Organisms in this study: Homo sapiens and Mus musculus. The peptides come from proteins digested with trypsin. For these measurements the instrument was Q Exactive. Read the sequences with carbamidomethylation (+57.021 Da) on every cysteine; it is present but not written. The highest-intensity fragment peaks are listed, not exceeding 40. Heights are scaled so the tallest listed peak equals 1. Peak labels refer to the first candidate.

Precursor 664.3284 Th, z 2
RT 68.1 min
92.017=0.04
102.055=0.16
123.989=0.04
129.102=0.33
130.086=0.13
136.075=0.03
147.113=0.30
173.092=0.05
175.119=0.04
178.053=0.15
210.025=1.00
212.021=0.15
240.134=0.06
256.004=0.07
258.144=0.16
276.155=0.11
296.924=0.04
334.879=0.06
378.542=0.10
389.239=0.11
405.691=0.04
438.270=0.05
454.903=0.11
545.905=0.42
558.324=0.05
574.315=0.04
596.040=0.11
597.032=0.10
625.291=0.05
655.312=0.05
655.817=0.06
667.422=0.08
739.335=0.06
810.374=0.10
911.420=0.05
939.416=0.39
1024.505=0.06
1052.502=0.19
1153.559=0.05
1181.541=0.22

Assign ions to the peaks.
147.11 (y1), 276.16 (y2), 389.24 (y3), 625.29 (b5), 739.34 (b6), 810.37 (b7), 405.69 (b7++), 939.42 (b8), 1052.50 (b9), 1181.54 (b10), 129.10 (y1-H2O), 130.09 (y1-NH3), 258.14 (y2-H2O), 911.42 (a8), 1024.51 (a9), 655.82 (p-NH3++), 102.06 (immonium E)

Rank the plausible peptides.
[-17.0265]-QLERDNAELEK (confidence 0.99)